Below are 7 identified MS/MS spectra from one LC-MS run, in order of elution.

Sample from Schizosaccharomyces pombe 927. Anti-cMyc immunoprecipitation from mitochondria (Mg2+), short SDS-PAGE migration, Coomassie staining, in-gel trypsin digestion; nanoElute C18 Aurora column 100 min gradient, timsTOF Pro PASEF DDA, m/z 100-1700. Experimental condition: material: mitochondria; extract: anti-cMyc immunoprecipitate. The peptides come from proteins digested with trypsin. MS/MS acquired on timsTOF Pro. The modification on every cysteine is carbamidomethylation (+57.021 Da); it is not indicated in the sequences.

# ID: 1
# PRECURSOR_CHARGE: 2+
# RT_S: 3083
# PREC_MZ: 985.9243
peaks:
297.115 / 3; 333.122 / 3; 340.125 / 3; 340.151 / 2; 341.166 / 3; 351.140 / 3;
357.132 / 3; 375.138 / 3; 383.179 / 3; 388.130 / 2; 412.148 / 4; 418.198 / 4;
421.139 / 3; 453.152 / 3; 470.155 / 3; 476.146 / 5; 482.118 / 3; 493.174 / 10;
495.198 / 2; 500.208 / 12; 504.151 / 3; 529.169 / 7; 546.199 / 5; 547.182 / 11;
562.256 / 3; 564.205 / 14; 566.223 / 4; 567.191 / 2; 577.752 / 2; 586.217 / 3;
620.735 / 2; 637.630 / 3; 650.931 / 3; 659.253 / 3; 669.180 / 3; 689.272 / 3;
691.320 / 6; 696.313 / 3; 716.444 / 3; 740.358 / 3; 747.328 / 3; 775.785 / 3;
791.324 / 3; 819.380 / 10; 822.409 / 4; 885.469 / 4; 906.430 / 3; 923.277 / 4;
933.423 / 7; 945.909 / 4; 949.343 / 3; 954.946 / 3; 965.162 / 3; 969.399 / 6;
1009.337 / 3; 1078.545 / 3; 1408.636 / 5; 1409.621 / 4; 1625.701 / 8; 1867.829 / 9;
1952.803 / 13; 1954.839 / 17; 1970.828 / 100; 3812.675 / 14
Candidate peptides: {"SSGNM[Oxidation]APETFNQCIENR": "highly likely"}
Source protein: Alpha-1,2-galactosyltransferase gmh3 (gmh3, Q10359); Protein's organism: Schizosaccharomyces pombe
Ion assignments:
ion	m/z
int NM[Oxidation]A	333.122
y3	418.198
b5-NH3	476.146
b5	493.174
b6-CH4SO	500.208
b6-H2O	546.199
b6-NH3	547.182
b6	564.205
y5	691.320
y6	819.380
y7	933.423
y13	1625.701
parent	1970.828

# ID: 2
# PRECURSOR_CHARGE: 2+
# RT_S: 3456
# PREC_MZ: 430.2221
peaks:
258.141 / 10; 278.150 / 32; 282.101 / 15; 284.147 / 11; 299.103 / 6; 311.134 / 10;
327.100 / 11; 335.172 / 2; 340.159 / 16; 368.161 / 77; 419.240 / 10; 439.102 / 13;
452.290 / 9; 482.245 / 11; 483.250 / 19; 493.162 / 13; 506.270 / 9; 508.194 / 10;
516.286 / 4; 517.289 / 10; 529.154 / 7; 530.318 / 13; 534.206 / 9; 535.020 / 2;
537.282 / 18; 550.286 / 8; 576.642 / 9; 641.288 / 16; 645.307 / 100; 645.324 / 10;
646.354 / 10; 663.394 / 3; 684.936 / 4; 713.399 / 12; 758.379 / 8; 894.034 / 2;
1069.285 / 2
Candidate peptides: {"TIYFGMK": "almost certain"}
Source protein: Uncharacterized protein C922.04 (SPAC922.04, Q9URX2); Protein's organism: Schizosaccharomyces pombe
Ion assignments:
ion	m/z
y2	278.150
y3	335.172
y4	482.245
y5	645.307
y6	758.379

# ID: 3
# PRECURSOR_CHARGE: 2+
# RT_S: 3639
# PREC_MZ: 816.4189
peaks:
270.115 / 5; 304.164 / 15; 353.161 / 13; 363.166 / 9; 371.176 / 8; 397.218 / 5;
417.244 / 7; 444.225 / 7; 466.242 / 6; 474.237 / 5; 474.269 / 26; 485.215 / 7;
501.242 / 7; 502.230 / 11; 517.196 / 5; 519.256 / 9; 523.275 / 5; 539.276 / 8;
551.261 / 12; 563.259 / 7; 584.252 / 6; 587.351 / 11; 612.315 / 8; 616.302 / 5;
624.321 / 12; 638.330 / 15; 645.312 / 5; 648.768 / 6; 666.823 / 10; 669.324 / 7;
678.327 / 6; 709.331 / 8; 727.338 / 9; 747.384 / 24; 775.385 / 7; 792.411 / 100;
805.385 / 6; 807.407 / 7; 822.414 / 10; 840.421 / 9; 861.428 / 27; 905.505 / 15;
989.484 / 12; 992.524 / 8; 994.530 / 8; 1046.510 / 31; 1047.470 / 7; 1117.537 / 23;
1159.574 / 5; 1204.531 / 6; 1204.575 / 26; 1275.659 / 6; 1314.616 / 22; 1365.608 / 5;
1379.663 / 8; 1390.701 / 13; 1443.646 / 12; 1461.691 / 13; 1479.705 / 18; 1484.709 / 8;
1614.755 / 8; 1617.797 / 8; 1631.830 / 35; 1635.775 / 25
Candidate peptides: {"IENPWSIPATGPHGR": "highly likely"}
Source protein: Probable pyruvate dehydrogenase protein X component, mitochondrial (SPCC1259.09c, O94709); Protein's organism: Schizosaccharomyces pombe
Ion assignments:
ion	m/z
int NPWS	485.215
y5	523.275
y6	624.321
y12++	638.330
y7-NH3	678.327
b6-H2O	709.331
b6	727.338
y8-NH3	775.385
y8	792.411
parent-H2O++	807.407
b7-H2O	822.414
b7	840.421
y9	905.505
y10	992.524
y12	1275.659
parent	1631.830

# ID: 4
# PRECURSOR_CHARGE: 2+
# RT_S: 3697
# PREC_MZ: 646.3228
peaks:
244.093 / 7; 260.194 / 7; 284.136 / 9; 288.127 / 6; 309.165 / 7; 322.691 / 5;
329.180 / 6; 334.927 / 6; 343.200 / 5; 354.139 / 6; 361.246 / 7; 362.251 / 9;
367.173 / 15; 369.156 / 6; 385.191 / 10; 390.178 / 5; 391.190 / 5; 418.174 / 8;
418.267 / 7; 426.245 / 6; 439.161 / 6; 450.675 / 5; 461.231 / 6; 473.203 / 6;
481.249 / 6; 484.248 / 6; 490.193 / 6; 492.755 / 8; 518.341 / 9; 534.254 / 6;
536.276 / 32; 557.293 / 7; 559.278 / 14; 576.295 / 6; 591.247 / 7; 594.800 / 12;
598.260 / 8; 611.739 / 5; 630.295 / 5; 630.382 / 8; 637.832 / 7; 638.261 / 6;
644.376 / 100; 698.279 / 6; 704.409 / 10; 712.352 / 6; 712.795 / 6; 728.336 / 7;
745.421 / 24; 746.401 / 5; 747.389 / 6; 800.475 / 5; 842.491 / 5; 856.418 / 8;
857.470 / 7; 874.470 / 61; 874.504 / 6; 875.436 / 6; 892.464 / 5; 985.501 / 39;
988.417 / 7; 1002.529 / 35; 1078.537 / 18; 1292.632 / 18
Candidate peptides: {"ASMQETPWTIK": "almost certain"}
Source protein: Protein YIP5 (yip5, Q9UTD3); Protein's organism: Schizosaccharomyces pombe
Ion assignments:
ion	m/z
y2	260.194
y5++	322.691
y3	361.246
a4	390.178
b4	418.174
int MQET	490.193
y8-H2O++	492.755
y5	644.376
y6	745.421
y7	874.470
y8-NH3	985.501
y8	1002.529

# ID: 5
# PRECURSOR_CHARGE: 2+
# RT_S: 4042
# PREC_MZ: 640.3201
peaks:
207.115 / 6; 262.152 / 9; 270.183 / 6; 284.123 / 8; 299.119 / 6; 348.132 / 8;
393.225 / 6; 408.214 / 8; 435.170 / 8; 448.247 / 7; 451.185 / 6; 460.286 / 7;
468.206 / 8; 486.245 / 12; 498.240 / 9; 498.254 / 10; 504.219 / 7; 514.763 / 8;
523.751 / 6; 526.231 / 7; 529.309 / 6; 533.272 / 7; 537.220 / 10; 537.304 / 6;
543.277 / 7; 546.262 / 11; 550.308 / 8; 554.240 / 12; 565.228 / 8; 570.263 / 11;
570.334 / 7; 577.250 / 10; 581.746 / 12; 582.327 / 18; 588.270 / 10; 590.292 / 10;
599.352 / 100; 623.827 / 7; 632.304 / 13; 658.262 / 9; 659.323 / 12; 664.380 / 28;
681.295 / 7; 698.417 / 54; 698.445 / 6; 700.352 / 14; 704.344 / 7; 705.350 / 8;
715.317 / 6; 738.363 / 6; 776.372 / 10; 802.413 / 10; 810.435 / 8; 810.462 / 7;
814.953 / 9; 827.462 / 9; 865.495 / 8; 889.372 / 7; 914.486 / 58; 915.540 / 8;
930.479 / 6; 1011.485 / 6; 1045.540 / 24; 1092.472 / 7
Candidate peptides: {"AYMSEVPVLDR": "almost certain"}
Source protein: Uncharacterized protein C29B5.04c (SPBC29B5.04c, Q9HGP1); Protein's organism: Schizosaccharomyces pombe
Ion assignments:
ion	m/z
a2	207.115
b3-H2O	348.132
b4-H2O	435.170
y9-NH3++	514.763
y5-NH3	582.327
y5	599.352
b6	681.295
y6	698.417
y7-NH3	810.435
y7	827.462
y8	914.486
y9	1045.540

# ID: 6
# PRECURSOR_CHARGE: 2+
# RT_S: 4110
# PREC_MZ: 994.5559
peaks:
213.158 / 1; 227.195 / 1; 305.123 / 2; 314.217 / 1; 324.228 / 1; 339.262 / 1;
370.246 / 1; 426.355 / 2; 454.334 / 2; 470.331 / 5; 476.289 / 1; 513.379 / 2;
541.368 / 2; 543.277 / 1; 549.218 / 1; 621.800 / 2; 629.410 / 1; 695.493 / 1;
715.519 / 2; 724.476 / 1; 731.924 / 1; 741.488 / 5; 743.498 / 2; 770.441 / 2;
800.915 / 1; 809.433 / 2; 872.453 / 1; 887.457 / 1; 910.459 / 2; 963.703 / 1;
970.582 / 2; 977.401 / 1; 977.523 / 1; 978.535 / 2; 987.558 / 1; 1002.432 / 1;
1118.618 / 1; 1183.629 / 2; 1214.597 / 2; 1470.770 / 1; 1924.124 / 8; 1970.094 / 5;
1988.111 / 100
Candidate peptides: {"KILVSSLTQM[Oxidation]TGNEPLLK": "highly likely"}
Source protein: ATP synthase subunit 5, mitochondrial (atp5, O74479); Protein's organism: Schizosaccharomyces pombe
Ion assignments:
ion	m/z
b4	454.334
y4	470.331
b5	541.368
b7	741.488
y7	770.441
b9	970.582
y11-CH4SO	1183.629
y14-CH4SO	1470.770

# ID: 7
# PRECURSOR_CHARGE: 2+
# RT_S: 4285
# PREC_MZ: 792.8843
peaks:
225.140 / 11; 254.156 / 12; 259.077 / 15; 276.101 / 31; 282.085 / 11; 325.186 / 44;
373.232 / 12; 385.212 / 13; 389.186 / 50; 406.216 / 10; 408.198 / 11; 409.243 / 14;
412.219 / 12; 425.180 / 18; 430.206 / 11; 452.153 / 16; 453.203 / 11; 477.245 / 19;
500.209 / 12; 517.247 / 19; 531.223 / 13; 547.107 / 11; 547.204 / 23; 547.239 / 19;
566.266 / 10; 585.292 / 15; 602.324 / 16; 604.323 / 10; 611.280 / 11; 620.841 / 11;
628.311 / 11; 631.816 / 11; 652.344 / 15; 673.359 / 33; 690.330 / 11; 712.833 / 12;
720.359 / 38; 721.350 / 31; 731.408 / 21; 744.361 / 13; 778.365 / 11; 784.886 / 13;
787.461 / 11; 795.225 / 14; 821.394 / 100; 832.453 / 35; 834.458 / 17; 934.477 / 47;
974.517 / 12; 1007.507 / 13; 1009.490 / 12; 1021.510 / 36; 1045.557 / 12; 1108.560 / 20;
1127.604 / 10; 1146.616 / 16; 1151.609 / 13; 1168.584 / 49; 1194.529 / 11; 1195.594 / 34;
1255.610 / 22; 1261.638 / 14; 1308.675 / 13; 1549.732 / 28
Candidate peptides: {"GANSSFSLTWQQMK": "almost certain"}
Source protein: Uncharacterized J domain-containing protein C63.03 (SPCC63.03, Q9Y7T0); Protein's organism: Schizosaccharomyces pombe
Ion assignments:
ion	m/z
y3-NH3	389.186
y3	406.216
y4-NH3	517.247
b6-NH3	547.204
y10++	628.311
y5	720.359
y6	821.394
y7	934.477
y8	1021.510
y9	1168.584
y10	1255.610